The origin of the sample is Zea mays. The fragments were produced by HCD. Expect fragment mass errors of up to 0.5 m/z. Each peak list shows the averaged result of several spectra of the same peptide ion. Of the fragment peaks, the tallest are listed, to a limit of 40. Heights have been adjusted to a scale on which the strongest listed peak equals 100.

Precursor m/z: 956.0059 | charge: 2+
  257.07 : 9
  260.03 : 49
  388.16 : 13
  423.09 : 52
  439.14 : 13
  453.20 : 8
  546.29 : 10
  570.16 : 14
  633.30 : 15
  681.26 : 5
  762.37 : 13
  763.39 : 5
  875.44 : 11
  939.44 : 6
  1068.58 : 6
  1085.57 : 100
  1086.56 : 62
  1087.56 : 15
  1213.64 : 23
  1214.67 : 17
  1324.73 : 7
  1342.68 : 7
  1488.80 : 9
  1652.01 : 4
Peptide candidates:
1. C(+57.02)VYFQKPLLESGTLGAK [0.99]
PTMs: carbamidomethylation on C1
Chemical formula: C87H139N21O25S
Monoisotopic mass: 1909.9972 Da
Intensity explained: 90%
Cleavages seen: 10 of 16
Order not fixed by the main ion series: C1-V2, P7-L8, G12-T13, L14-K17
Fragment matches:
y11: 1085.57
y11 13C: 1086.56
b3: 423.09
b2: 260.03
y12: 1213.64
y12 13C: 1214.67
y7: 633.30
b4: 570.16
y4: 388.16
y8: 762.37
y9: 875.44
y6: 546.29
y14: 1488.80
y3-H2O: 257.07
y13-NH3: 1324.73
y11-NH3: 1068.58
y8 13C: 763.39
b5-NH3: 681.26
y15: 1652.01